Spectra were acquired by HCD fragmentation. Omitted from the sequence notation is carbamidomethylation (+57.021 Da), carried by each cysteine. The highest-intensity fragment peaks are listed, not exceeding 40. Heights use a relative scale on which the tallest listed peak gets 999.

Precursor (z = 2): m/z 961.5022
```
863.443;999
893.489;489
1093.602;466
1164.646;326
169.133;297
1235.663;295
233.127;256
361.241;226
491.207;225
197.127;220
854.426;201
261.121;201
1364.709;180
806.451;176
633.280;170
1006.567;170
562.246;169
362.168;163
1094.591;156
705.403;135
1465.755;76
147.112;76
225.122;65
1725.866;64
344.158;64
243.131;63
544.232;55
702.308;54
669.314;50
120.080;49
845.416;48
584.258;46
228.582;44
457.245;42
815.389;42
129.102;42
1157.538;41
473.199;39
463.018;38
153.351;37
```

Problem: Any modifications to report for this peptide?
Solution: Modifications to report: none.

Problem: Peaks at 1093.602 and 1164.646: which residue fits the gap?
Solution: It works out to 71.044, which fits alanine (A) (residue mass 71.037).

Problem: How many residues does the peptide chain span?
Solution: The peptide is 19 residues long.

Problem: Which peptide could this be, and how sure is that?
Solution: PVPYTEAASLSTGSTVTIK
Estimated confidence: very high, 99%

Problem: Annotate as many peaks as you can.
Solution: 147.112 is y1; 361.241 is y3; 705.403 is y7; 806.451 is y8; 893.489 is y9; 1006.567 is y10; 1093.602 is y11; 1164.646 is y12; 1235.663 is y13; 1364.709 is y14; 1465.755 is y15; 1725.866 is y17; 863.443 is y17(2+); 197.127 is b2; 457.245 is b4; 129.102 is y1-18; 854.426 is y17-18(2+); 669.314 is b6-18; 169.133 is a2; 233.127 is internal PY-28; 261.121 is internal PY; 344.158 is internal PYT-18; 362.168 is internal PYT; 491.207 is internal PYTE; 562.246 is internal PYTEA; 633.280 is internal PYTEAA

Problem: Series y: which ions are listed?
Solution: y1, y3, y7, y8, y9, y10, y11, y12, y13, y14, y15 and y17.

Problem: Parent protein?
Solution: Galectin-10 (CLC, Q05315), residues 5 to 23.